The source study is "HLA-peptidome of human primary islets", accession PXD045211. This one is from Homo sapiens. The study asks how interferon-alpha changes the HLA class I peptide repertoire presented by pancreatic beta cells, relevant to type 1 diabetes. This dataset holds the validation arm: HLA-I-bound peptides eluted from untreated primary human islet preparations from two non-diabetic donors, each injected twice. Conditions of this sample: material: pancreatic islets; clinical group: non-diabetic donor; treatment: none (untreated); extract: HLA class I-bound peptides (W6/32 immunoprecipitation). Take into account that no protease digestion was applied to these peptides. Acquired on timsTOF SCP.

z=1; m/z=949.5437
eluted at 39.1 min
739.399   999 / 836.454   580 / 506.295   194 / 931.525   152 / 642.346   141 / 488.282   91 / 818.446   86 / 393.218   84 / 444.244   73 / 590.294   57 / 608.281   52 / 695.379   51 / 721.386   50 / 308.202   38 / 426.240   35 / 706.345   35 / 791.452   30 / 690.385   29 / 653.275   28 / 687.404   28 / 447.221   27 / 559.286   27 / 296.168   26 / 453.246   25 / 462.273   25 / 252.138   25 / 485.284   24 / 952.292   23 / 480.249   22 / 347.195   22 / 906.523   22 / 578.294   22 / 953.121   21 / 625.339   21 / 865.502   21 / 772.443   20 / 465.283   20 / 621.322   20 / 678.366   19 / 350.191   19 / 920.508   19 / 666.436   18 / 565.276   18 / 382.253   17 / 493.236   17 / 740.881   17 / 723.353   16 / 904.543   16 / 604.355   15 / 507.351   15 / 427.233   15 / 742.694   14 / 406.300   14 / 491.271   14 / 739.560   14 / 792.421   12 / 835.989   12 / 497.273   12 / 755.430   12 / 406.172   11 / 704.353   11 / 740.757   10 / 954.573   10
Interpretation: LPPPTPSQI
Chance of being right: 0.99
Not ruled out: n/a
Calculated monoisotopic mass: 948.5280 Da; Mass error: +8.8 ppm; Matched intensity: 72%; Cleavages seen: 7 of 8; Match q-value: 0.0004; From protein: Terminal uridylyltransferase 7 (TUT7, Q5VYS8); Measured neutral mass: 948.536 Da
Annotation:
739.399   999 (y7) / 836.454   580 (y8) / 506.295   194 (b5) / 931.525   152 (parent-H2O) / 642.346   141 (y6) / 488.282   91 (b5-H2O) / 818.446   86 (b8) / 393.218   84 (PPPT internal) / 444.244   73 (y4) / 590.294   57 (n/a) / 608.281   52 (n/a) / 695.379   51 (n/a) / 721.386   50 (y7-H2O) / 308.202   38 (b3) / 426.240   35 (y4-H2O) / 706.345   35 (n/a) / 791.452   30 (n/a) / 690.385   29 (b7) / 653.275   28 (n/a) / 687.404   28 (n/a) / 447.221   27 (n/a) / 559.286   27 (n/a) / 296.168   26 (n/a) / 453.246   25 (n/a) / 462.273   25 (n/a) / 252.138   25 (n/a) / 485.284   24 (n/a) / 952.292   23 (n/a) / 480.249   22 (PPTPS internal) / 347.195   22 (y3) / 906.523   22 (n/a) / 578.294   22 (n/a) / 953.121   21 (n/a) / 625.339   21 (n/a) / 865.502   21 (n/a) / 772.443   20 (n/a) / 465.283   20 (n/a) / 621.322   20 (n/a) / 678.366   19 (n/a) / 350.191   19 (n/a) / 920.508   19 (n/a) / 666.436   18 (n/a) / 565.276   18 (n/a) / 382.253   17 (n/a) / 493.236   17 (n/a) / 740.881   17 (n/a) / 723.353   16 (n/a) / 904.543   16 (n/a) / 604.355   15 (n/a) / 507.351   15 (n/a) / 427.233   15 (n/a) / 742.694   14 (n/a) / 406.300   14 (n/a) / 491.271   14 (n/a) / 739.560   14 (n/a) / 792.421   12 (n/a) / 835.989   12 (n/a) / 497.273   12 (n/a) / 755.430   12 (n/a) / 406.172   11 (n/a) / 704.353   11 (n/a) / 740.757   10 (n/a) / 954.573   10 (n/a)